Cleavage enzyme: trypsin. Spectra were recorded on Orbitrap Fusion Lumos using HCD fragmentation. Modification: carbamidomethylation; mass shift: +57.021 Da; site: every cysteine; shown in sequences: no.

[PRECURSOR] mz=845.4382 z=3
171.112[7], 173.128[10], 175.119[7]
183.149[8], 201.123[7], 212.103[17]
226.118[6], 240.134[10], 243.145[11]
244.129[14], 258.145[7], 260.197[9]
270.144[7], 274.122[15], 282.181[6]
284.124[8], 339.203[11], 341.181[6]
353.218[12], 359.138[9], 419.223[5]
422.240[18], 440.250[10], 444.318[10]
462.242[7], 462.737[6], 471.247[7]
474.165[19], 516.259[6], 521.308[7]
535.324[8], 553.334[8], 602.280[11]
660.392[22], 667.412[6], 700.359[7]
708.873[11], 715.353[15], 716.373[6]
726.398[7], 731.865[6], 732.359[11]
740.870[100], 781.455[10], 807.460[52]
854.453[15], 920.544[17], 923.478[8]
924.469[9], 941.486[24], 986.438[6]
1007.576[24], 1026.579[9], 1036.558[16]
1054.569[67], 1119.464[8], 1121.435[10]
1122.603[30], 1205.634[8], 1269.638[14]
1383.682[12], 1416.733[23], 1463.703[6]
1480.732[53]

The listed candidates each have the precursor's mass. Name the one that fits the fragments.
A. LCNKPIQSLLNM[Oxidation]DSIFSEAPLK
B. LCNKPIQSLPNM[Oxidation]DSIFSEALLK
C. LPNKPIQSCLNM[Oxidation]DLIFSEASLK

B, LCNKPIQSLPNM[Oxidation]DSIFSEALLK. Matched b and y ion counts: 10 for A, 18 for B and 5 for C.

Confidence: near certain, 99%
Annotation: y13^2 at 740.870 | b9 at 1054.569 | y13 at 1480.732 | y7 at 807.460 | y10 at 1122.603 | b8 at 941.486 | y9 at 1007.576 | y13-64 at 1416.733 | y6 at 660.392 | internal PNM[Oxidation]D at 474.165 | y8 at 920.544 | internal PN at 212.103 | b9-18 at 1036.558 | b7 at 854.453 | b2 at 274.122 | y11 at 1269.638 | y12 at 1383.682 | internal PIQ at 339.203 | y13-64^2 at 708.873 | y13-17^2 at 732.359 | internal NK at 243.145 | y4 at 444.318 | internal SL-28 at 173.128 | a9 at 1026.579 | y2 at 260.197 | internal PNM[Oxidation] at 359.138 | b8-18 at 923.478 | y11-64 at 1205.634 | b6 at 726.398 | b8-18^2 at 462.242 | b8^2 at 471.247 | internal SL at 201.123 | b4 at 516.259 | y13-17 at 1463.703 | b8-17^2 at 462.737 | y13-18^2 at 731.865